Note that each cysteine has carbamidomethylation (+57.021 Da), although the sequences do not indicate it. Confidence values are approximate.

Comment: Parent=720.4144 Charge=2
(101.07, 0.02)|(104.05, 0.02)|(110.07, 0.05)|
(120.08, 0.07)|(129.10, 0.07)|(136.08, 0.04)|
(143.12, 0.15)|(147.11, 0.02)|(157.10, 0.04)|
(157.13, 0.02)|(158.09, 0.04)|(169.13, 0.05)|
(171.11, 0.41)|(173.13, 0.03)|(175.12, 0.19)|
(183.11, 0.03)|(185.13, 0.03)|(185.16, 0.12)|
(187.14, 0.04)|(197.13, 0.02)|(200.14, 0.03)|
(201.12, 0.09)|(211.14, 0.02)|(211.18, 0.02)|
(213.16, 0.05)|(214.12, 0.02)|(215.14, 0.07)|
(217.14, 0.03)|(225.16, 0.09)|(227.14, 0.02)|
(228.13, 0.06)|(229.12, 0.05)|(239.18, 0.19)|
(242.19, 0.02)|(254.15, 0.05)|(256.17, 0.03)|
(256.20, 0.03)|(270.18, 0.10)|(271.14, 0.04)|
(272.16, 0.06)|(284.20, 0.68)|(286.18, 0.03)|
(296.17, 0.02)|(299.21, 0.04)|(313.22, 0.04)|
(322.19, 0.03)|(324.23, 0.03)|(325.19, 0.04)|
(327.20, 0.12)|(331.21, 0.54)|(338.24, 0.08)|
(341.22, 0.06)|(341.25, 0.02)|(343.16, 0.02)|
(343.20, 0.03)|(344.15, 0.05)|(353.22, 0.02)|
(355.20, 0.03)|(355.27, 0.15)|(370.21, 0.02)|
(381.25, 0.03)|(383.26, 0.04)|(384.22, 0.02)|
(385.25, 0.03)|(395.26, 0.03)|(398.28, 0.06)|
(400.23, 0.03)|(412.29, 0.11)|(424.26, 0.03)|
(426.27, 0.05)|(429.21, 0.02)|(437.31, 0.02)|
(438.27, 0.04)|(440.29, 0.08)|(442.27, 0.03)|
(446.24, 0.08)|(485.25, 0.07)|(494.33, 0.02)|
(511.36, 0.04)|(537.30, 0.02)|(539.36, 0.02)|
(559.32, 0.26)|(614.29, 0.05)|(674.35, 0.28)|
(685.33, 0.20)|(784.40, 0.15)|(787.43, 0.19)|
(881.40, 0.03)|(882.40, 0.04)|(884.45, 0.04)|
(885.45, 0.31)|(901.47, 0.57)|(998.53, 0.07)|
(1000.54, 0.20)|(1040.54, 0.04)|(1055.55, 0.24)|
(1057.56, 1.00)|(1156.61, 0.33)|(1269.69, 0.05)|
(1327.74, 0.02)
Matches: {"LGLVGVNLDLN[+0.9840]GVR": "99%"}
Elemental formula: C63H110N18O20
Bond coverage: 11 of 13
Precursor neutral mass: 1438.814 Da
Order not fixed by the main ion series: L1-G2, G12-V13
Explained peaks: 129.10 = int. VG-CO, 143.12 = a2, 157.10 = int. VG, 158.09 = y1-NH3, 171.11 = b2, 175.12 = y1, 185.16 = int. LV-CO, 200.14 = int. NL-CO, 201.12 = int. LD-CO, 213.16 = int. LV, 214.12 = int. VN, 228.13 = int. NL, 229.12 = int. LD, 256.17 = int. VGV, 256.20 = a3, 270.18 = int. GLV, 271.14 = int. GVN, 284.20 = b3, 327.20 = int. VNL, 331.21 = y3, 343.16 = int. NLD, 344.15 = int. DLN[+0.9840], 355.27 = a4, 370.21 = int. VGVN, 383.26 = b4, 384.22 = int. GVNL, 412.29 = a5, 429.21 = y4-NH3, 440.29 = b5, 446.24 = y4, 511.36 = a6, 539.36 = b6, 559.32 = y5, 674.35 = y6, 787.43 = y7, 884.45 = y8-NH3, 901.47 = y8, 1000.54 = y9, 1040.54 = y10-NH3, 1057.56 = y10

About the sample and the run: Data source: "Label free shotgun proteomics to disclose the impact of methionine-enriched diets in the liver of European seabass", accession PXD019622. Biological source: Dicentrarchus labrax. Conditions of this sample: material: liver; time: 85 days of feeding. Proteolysis: trypsin. Which instrument? Q Exactive.